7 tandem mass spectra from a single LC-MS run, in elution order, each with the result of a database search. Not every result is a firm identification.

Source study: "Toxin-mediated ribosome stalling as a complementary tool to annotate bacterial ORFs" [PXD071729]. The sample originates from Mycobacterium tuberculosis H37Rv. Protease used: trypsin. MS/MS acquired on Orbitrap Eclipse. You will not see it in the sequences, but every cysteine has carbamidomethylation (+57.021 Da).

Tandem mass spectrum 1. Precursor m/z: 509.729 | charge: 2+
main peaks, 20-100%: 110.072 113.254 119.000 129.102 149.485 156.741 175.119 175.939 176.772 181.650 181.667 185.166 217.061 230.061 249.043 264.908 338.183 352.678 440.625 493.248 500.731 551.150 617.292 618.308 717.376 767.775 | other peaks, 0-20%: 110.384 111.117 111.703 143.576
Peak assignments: no ion series assigned
Ranked matches: none found

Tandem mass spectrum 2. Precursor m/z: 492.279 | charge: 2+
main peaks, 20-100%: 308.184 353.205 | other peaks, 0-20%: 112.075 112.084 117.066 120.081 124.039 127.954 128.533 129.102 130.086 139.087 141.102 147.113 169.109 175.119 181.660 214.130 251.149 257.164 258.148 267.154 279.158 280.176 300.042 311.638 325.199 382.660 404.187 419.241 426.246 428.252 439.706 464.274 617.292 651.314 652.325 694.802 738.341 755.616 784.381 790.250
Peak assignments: no ion series assigned
Ranked matches: no confident match

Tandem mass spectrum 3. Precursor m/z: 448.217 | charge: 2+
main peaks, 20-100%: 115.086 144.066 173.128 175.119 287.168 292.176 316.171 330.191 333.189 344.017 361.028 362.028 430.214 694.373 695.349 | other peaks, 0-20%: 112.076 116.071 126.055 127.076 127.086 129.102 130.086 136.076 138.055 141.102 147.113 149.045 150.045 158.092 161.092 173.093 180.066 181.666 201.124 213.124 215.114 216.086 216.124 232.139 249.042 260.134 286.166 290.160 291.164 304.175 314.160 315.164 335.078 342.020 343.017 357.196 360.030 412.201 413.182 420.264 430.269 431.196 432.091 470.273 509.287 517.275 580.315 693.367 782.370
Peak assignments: no ion series assigned
Ranked matches: no peptide assigned

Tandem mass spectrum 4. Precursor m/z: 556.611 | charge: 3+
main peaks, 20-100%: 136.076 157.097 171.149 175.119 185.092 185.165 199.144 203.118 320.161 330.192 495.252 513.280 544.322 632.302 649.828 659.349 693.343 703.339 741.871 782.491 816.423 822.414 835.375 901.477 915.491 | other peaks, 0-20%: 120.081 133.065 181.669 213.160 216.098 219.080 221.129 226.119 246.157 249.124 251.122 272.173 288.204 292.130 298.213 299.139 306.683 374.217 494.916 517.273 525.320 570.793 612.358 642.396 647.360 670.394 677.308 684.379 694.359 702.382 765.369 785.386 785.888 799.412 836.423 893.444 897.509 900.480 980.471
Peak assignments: no ion series assigned
Ranked matches: not identified
A peptide near this m/z would explain some peaks: AGYYDGIGAAR (2+), giving 175.119 [y1], 246.157 [y2], 292.130 [b3], 374.217 [y4], 544.322 [y6], 659.349 [y7], 822.414 [y8]

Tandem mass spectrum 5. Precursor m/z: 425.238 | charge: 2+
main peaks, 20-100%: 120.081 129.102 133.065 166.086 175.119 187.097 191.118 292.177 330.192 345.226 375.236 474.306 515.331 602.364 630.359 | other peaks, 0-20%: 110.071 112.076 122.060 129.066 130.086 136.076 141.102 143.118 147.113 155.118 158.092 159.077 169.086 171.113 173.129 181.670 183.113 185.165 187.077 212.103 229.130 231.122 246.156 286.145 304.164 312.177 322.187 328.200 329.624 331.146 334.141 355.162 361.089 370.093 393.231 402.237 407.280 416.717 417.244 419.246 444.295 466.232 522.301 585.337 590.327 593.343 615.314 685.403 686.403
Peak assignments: no ion series assigned
Ranked matches: no confident match
A peptide near this m/z would explain some peaks: AFDAVVAR (2+), giving 175.119 [y1], 246.156 [y2], 334.141 [b3], 345.226 [y3], 444.295 [y4], 515.331 [y5], 630.359 [y6]

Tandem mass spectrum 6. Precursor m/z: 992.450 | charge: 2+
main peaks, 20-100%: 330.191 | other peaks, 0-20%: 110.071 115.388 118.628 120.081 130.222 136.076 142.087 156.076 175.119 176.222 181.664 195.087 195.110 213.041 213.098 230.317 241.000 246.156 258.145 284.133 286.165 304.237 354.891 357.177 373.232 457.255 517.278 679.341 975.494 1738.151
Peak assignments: no ion series assigned
Ranked matches: none found

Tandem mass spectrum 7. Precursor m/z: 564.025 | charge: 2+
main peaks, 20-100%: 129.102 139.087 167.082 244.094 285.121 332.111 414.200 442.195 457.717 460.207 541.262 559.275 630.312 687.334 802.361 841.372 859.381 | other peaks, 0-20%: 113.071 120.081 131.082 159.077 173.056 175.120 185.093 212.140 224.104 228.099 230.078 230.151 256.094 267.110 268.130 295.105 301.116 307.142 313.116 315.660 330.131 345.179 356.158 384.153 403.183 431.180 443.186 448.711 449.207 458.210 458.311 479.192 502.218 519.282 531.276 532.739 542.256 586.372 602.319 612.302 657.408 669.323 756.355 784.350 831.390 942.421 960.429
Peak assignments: no ion series assigned
Ranked matches: none found